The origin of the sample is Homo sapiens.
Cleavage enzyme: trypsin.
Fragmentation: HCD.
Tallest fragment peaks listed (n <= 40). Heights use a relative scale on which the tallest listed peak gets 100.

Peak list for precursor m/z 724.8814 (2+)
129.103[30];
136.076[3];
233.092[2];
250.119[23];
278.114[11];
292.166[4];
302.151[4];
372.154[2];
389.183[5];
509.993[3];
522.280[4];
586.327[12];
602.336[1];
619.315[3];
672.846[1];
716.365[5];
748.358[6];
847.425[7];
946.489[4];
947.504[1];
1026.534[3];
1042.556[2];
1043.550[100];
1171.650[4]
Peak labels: 136.076: immonium Y, 250.119: a2, 278.114: b2, 292.166: YK internal, 389.183: b3-NH3, 522.280: y10++, 586.327: y11++, 602.336: b5, 619.315: y6, 716.365: parent-NH3++, 748.358: y7, 847.425: y8, 946.489: y9, 1026.534: y10-NH3, 1043.550: y10, 1171.650: y11
Assignment: NYKPVVQ(deam)TTGNAR [near certain, 98%]
PTMs: deamidation on Q7
Chemical formula: C62H101N19O21
Precursor error: +4.3 ppm
Intensity explained: 81%
Backbone bonds with an ion: 6 of 12
Observed mass: 1447.748 Da